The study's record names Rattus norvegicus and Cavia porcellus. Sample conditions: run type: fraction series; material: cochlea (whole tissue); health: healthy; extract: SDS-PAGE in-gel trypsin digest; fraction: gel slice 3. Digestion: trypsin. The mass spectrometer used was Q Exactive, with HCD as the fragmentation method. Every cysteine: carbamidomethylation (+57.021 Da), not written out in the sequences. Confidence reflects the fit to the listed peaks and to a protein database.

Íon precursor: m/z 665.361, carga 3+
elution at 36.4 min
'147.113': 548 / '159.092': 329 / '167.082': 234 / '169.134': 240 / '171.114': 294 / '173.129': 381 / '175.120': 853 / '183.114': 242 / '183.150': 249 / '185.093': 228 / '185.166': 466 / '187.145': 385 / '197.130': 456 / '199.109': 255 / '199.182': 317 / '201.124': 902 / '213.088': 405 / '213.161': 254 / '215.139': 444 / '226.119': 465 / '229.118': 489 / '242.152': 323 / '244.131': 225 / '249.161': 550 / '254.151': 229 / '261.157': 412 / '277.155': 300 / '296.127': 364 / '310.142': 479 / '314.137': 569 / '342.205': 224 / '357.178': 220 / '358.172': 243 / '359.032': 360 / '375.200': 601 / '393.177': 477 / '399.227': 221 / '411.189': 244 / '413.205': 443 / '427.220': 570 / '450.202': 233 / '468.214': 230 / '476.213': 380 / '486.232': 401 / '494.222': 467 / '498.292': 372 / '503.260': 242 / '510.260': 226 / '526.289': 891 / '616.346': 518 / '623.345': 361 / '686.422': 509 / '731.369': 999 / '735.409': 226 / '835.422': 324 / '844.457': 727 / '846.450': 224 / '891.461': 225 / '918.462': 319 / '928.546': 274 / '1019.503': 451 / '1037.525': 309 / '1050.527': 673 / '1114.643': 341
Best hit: VPTDLPPDTTLLDLQNNK
Match confidence: 98%
Calculated mass: 1993.0368 Da; Bond coverage: 13 of 17; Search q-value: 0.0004; Source protein: Decorin (Dcn, B5APS7); Residues: 77-94
Peak annotations: 147.113 (y1+); 169.134 (a2+); 197.130 (b2+); 244.131 (y2-NH3+); 261.157 (y2+); 296.127 (internal PTD-H2O); 310.142 (internal PPD); 314.137 (internal PTD); 342.205 (internal LLD); 357.178 (internal DLQ); 358.172 (y3-NH3+); 375.200 (y3+); 411.189 (internal PPDT); 413.205 (b4+); 427.220 (internal PTDL); 486.232 (y4-NH3+); 498.292 (a5+); 503.260 (y4+); 526.289 (b5+); 616.346 (y5+); 623.345 (b6+); 731.369 (y6+); 835.422 (b8+); 844.457 (y7+); 918.462 (b9-H2O+); 1019.503 (b10-H2O+); 1037.525 (b10+)